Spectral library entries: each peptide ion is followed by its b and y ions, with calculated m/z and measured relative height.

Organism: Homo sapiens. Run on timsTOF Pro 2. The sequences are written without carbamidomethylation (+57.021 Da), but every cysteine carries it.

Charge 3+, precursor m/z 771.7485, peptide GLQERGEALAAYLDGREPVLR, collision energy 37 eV
413.748: 1.000 "y7++"
471.262: 0.293 "y8++"
477.754: 0.398 "b9++"
484.324: 0.428 "y4"
513.272: 0.384 "b10++"
527.804: 0.428 "y9++"
548.791: 0.459 "b11++"
613.367: 0.083 "y5"
644.854: 0.218 "y11++"
680.373: 0.308 "y12++"
736.915: 0.218 "y13++"
744.378: 0.263 "b14++"
772.433: 0.346 "y14++"
772.889: 0.406 "b15++"
836.954: 0.165 "y15++"
865.465: 0.398 "y16++"
915.461: 0.361 "b17++"
954.500: 0.489 "b9"
1070.063: 0.361 "b20++"
1072.066: 0.323 "y19++"
1096.575: 0.075 "b11"
1259.638: 0.083 "b12"
1487.749: 0.353 "b14"

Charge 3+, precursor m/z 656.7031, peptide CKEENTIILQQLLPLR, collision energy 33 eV
289.133: 0.275 "b2"
381.658: 0.092 "b6++"
385.256: 0.504 "y3"
418.175: 0.349 "b3"
438.200: 0.844 "b7++"
494.742: 0.202 "b8++"
498.340: 1.000 "y4"
611.424: 0.734 "y5"
661.261: 0.312 "b5"
739.482: 0.477 "y6"
762.309: 0.312 "b6"
867.541: 0.449 "y7"
875.393: 0.092 "b7"
980.625: 0.908 "y8"
988.477: 0.211 "b8"
1093.709: 0.101 "y9"
1101.561: 0.229 "b9"
1229.620: 0.523 "b10"

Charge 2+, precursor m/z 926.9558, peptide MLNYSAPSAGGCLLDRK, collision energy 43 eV
303.214: 1.000 "y2"
359.175: 0.553 "b3"
418.241: 0.165 "y3"
522.238: 0.353 "b4"
531.325: 0.118 "y4"
609.270: 0.706 "b5"
680.307: 0.565 "b6"
804.440: 0.553 "y6"
861.461: 0.788 "y7"
918.483: 0.129 "y8"
989.520: 0.129 "y9"
992.451: 0.529 "b10"
1076.552: 0.129 "y10"
1173.604: 0.682 "y11"
1244.642: 0.247 "y12"
1322.587: 0.365 "b13"
1331.674: 0.718 "y13"
1608.780: 0.776 "y15"

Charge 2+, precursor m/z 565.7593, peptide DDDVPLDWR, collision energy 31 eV
231.061: 0.169 "b2"
346.088: 0.467 "b3"
361.198: 0.681 "y2"
445.157: 0.166 "b4"
476.225: 0.144 "y3"
589.309: 0.073 "y4"
686.362: 1.000 "y5"
900.457: 0.032 "y7"

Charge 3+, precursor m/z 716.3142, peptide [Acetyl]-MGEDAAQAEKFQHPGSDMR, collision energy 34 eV
306.159: 0.653 "y2"
331.650: 1.000 "y6++"
400.179: 0.370 "y7++"
475.149: 0.504 "b4"
537.743: 0.205 "y9++"
546.186: 0.362 "b5"
565.240: 0.409 "y5"
601.790: 0.362 "y10++"
617.224: 0.370 "b6"
662.293: 0.536 "y6"
701.830: 0.197 "y12++"
743.325: 0.079 "b13++"
799.352: 0.220 "y7"
801.378: 0.472 "y14++"
836.897: 0.653 "y15++"
894.410: 0.551 "y16++"
921.392: 0.527 "b17++"
927.410: 0.079 "y8"
987.442: 0.173 "y18++"
1074.479: 0.079 "y9"
1402.653: 0.079 "y12"
1485.643: 0.197 "b13"

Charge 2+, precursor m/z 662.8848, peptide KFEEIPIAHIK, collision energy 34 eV
260.197: 1.000 "y2"
534.256: 0.723 "b4"
647.340: 0.615 "b5"
678.430: 0.554 "y6"
791.514: 0.738 "y7"
920.556: 0.584 "y8"
928.514: 0.308 "b8"
1049.599: 0.892 "y9"
1065.573: 0.738 "b9"

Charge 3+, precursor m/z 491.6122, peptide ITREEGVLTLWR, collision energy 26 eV
344.711: 0.149 "y5++"
361.198: 0.262 "y2"
474.282: 0.292 "y3"
500.277: 0.238 "b9++"
500.283: 0.387 "b4"
556.819: 0.208 "b10++"
575.330: 0.857 "y4"
629.325: 0.357 "b5"
629.849: 0.280 "y10++"
680.373: 0.464 "y11++"
686.347: 1.000 "b6"
688.414: 0.458 "y5"
785.415: 0.428 "b7"
787.482: 0.071 "y6"
898.499: 0.125 "b8"
973.547: 0.143 "y8"
999.547: 0.060 "b9"
1112.631: 0.173 "b10"

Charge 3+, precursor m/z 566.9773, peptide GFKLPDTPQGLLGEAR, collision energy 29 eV
246.156: 0.302 "y2"
273.156: 0.667 "y5++"
333.192: 0.178 "b3"
375.199: 0.078 "y3"
422.238: 0.163 "y8++"
432.220: 0.542 "y4"
446.276: 0.488 "b4"
470.764: 0.403 "y9++"
492.761: 0.597 "b9++"
521.272: 0.395 "b10++"
521.288: 0.333 "y10++"
545.304: 1.000 "y5"
577.814: 0.496 "b11++"
627.328: 0.364 "y12++"
658.356: 0.178 "b6"
658.388: 0.411 "y6"
683.870: 0.582 "y13++"
715.410: 0.930 "y7"
747.917: 0.341 "y14++"
759.404: 0.380 "b7"
843.468: 0.155 "y8"
940.521: 0.434 "y9"
1041.536: 0.473 "b10"
1154.620: 0.550 "b11"

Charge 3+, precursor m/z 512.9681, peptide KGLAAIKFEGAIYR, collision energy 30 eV
299.208: 0.365 "b3"
441.282: 0.654 "b5"
451.266: 0.510 "y3"
479.790: 0.356 "b9++"
492.269: 0.481 "y8++"
522.303: 0.654 "y4"
554.366: 0.750 "b6"
579.325: 0.664 "y5"
619.848: 0.106 "y11++"
708.367: 1.000 "y6"
855.436: 0.635 "y7"
983.531: 0.394 "y8"
1167.652: 0.375 "y10"
1199.715: 0.327 "b12"

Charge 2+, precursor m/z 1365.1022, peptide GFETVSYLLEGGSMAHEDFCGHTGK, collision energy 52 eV
435.187: 0.839 "b4"
499.262: 0.179 "y5"
534.256: 0.179 "b5"
897.435: 1.000 "b8"
1050.431: 0.643 "y9"
1187.490: 0.571 "y10"
1476.599: 0.196 "y13"
1533.621: 0.643 "y14"

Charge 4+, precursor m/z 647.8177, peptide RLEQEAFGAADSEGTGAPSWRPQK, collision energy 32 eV
328.672: 0.417 "b5++"
364.190: 0.505 "b6++"
372.224: 0.505 "y3"
399.235: 0.563 "b3"
437.725: 0.262 "b7++"
449.748: 0.680 "y7++"
466.235: 0.524 "b8++"
485.267: 0.854 "y8++"
501.754: 0.893 "b9++"
513.778: 0.631 "y9++"
527.294: 0.806 "b4"
528.325: 0.728 "y4"
592.812: 1.000 "y11++"
656.336: 0.864 "b5"
657.333: 0.117 "y12++"
700.849: 0.631 "y13++"
714.405: 0.272 "y5"
727.373: 0.854 "b6"
758.363: 0.563 "y14++"
793.882: 0.543 "y15++"
801.437: 0.612 "y6"
829.400: 0.107 "y16++"
857.911: 0.262 "y17++"
874.442: 0.437 "b7"
898.489: 0.563 "y7"
931.445: 0.563 "y18++"
931.463: 0.787 "b8"
969.526: 0.718 "y8"
1002.500: 0.485 "b9"
1026.548: 0.592 "y9"
1073.537: 0.447 "b10"
1127.596: 0.340 "y10"
1184.617: 0.097 "y11"
1313.660: 0.243 "y12"

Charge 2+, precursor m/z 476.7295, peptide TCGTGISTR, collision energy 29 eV
262.086: 0.251 "b2"
363.199: 0.230 "y3"
533.304: 0.556 "y5"
634.352: 0.123 "y6"
691.373: 1.000 "y7"
851.404: 0.267 "y8"

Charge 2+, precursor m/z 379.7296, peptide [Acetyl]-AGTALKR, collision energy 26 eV
303.214: 0.289 "y2"
416.298: 1.000 "y3"
487.335: 0.577 "y4"
588.383: 0.644 "y5"
645.404: 1.000 "y6"

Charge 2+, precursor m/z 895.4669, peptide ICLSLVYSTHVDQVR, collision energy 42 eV
274.122: 0.183 "b2"
387.206: 0.717 "b3"
402.246: 0.967 "y3"
474.238: 0.183 "b4"
517.273: 0.383 "y4"
587.322: 0.750 "b5"
616.341: 0.917 "y5"
753.400: 1.000 "y6"
1104.543: 0.350 "y9"
1174.593: 0.183 "b10"
1203.612: 0.400 "y10"
1516.812: 0.417 "y13"